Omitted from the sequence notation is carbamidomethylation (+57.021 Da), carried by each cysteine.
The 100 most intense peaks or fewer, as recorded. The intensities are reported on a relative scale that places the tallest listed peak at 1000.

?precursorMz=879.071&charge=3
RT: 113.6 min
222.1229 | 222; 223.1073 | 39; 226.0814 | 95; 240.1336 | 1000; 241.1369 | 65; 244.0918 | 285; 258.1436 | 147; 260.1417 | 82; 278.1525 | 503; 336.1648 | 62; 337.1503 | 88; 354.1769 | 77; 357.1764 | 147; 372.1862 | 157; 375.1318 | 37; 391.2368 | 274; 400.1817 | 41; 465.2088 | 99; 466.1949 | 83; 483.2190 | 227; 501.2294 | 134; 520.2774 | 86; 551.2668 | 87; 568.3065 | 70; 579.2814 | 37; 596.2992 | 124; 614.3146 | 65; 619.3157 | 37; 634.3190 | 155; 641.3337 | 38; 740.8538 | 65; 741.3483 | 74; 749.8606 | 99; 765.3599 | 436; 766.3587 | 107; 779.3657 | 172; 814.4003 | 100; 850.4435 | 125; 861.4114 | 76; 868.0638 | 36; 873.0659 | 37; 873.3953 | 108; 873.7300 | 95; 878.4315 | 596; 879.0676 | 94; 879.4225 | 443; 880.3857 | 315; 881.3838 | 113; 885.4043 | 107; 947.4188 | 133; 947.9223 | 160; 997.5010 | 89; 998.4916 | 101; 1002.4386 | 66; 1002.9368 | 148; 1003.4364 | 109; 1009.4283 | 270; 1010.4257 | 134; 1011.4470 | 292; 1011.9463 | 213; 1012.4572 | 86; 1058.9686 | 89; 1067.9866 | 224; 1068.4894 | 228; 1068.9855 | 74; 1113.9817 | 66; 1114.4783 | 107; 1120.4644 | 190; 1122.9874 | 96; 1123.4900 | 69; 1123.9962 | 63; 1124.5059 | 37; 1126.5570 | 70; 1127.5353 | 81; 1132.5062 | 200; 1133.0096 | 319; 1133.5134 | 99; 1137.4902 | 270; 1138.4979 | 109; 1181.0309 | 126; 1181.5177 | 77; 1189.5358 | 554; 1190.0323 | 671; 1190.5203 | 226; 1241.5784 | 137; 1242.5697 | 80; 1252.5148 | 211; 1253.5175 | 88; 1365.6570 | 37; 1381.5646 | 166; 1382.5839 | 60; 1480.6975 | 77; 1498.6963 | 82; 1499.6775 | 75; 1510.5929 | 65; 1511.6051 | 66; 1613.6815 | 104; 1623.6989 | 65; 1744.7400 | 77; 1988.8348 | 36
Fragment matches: 226.0814 internal NE-H2O, 240.1336 b2-H2O, 241.1369 b2-H2O iso1, 244.0918 internal NE, 258.1436 b2, 260.1417 y2-H2O, 278.1525 y2, 354.1769 b3-H2O, 357.1764 internal NEI, 372.1862 b3, 375.1318 internal MNE, 391.2368 y3, 483.2190 b4-H2O, 501.2294 b4, 520.2774 y4, 596.2992 b5-H2O, 614.3146 b5, 619.3157 b10-NH3^2+, 634.3190 y5, 740.8538 b12-H2O^2+, 741.3483 b12-NH3^2+, 749.8606 b12^2+, 765.3599 y6, 766.3587 y6 iso1, 873.0659 parent-H2O^3+, 873.3953 parent-NH3^3+, 873.7300 parent-NH3^3+ iso1, 879.0676 parent^3+, 947.4188 y15^2+, 947.9223 y15^2+ iso1, 1002.4386 y16-H2O^2+, 1002.9368 y16-NH3^2+, 1003.4364 y16-NH3^2+ iso1, 1009.4283 y8, 1010.4257 y8 iso1, 1011.4470 y16^2+, 1011.9463 y16^2+ iso1, 1058.9686 y17-H2O^2+, 1067.9866 y17^2+, 1068.4894 y17^2+ iso1, 1068.9855 y17^2+ iso2, 1113.9817 b18-H2O^2+, 1114.4783 b18-NH3^2+, 1120.4644 y9-NH3, 1122.9874 b18^2+, 1123.4900 b18^2+ iso1, 1123.9962 b18^2+ iso2, 1124.5059 b18^2+ iso3, 1132.5062 y18^2+, 1133.0096 y18^2+ iso1, 1133.5134 y18^2+ iso2, 1137.4902 y9, 1138.4979 y9 iso1, 1181.0309 y19-NH3^2+, 1189.5358 y19^2+, 1190.0323 y19^2+ iso1, 1252.5148 y10, 1253.5175 y10 iso1, 1365.6570 b11-H2O, 1381.5646 y11, 1480.6975 b12-H2O, 1498.6963 b12, 1510.5929 y12, 1511.6051 y12 iso1, 1623.6989 y13
Peptide candidates: {"EKNEIQNRLEEDQEDMNELMK": "very strong, 99%"}
Matched intensity: 72%; Protein match: Unconventional myosin-XVIIIa (Myo18a, Q9JMH9); Position in protein: 1736-1756; Species: Mus musculus; Observed mass: 2634.191 Da

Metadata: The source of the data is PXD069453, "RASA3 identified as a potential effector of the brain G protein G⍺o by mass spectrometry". The sample was taken from Mus musculus. The sample: material: whole brain lysate immunoprecipitate; treatment: control IgG IP; extract: gel plug in-gel tryptic digest. Digestion was done with trypsin. Run on Q Exactive Plus, fragmented with HCD.